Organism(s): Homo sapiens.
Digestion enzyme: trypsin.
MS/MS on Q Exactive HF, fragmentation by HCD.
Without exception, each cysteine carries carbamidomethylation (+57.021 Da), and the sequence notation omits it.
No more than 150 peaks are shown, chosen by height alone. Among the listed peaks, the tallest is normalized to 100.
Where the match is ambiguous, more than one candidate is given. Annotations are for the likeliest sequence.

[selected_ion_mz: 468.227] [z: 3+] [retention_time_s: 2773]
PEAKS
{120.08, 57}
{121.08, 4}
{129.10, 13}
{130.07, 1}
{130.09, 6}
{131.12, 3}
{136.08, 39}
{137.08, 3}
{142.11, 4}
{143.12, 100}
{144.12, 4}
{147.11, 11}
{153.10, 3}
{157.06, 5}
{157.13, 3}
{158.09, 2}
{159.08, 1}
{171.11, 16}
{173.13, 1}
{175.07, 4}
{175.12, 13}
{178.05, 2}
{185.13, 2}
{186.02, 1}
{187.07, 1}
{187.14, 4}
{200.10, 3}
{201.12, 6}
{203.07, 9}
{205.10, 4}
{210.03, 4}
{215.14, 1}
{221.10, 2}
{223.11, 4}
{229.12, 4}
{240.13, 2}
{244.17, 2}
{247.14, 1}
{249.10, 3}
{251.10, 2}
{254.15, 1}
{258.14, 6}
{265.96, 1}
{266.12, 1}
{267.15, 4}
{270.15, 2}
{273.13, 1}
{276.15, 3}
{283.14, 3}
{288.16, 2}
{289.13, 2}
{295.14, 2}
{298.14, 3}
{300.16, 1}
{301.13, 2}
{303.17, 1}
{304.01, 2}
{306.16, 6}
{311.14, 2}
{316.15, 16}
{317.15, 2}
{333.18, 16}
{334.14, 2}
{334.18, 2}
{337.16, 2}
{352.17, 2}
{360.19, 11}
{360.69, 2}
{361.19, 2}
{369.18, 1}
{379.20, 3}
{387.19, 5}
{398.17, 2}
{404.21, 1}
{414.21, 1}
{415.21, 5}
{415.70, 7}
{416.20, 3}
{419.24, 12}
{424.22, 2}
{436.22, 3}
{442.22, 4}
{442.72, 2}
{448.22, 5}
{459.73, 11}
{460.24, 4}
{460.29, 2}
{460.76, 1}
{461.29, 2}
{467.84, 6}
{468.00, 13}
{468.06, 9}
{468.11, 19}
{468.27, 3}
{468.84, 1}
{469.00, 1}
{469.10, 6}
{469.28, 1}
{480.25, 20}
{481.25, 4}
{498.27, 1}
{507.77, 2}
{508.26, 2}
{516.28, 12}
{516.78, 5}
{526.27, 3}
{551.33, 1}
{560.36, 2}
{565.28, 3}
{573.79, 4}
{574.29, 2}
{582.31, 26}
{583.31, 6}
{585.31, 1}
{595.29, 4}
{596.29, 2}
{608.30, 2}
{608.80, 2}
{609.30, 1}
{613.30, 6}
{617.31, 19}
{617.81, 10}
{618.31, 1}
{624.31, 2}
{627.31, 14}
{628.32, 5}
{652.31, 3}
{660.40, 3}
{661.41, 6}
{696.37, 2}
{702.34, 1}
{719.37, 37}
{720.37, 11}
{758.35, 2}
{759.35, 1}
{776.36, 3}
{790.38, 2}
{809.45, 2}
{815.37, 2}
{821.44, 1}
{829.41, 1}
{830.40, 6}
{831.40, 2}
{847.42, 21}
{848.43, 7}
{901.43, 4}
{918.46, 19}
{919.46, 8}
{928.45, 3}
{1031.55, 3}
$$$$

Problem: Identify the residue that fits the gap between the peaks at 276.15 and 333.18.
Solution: The match is glycine (G): gap 57.03, residue mass 57.02.

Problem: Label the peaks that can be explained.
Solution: 147.11 -> y1 +K | 276.15 -> y2 +E | 333.18 -> y3 +G | 480.25 -> y4 +F | 627.31 -> y5 +F | 790.38 -> y6 +Y | 379.20 -> b3 +KSY | 526.27 -> b4 +F | 613.30 -> b5 +S | 776.36 -> b6 +Y | 129.10 -> y1-H2O | 130.09 -> y1-NH3 | 258.14 -> y2-H2O | 316.15 -> y3-NH3 | 508.26 -> b4-H2O | 595.29 -> b5-H2O | 758.35 -> b6-H2O | 498.27 -> a4 | 585.31 -> a5 | 334.14 -> int(FGE) | 352.17 -> int(FFG) | 398.17 -> int(SYF) | 120.08 -> Imm-F | 136.08 -> Imm-Y | 121.08 -> Imm-F isotope | 137.08 -> Imm-Y isotope | 317.15 -> y3-NH3 isotope | 334.18 -> y3 isotope | 481.25 -> y4 isotope | 596.29 -> b5-H2O isotope | 628.32 -> y5 isotope | 759.35 -> b6-H2O isotope

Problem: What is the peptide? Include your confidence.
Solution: KSYFSYFFGEK, probability 0.99
Probable second peptide in the scan: GISDLAQHYLMR, 3+, precursor 468.58. Ions: 171.11 -> b2 | 175.12 -> y1 | 306.16 -> y2 | 419.24 -> y3 | 582.31 -> y4 | 719.37 -> y5 | 847.42 -> y6 | 918.46 -> y7 | 1031.55 -> y8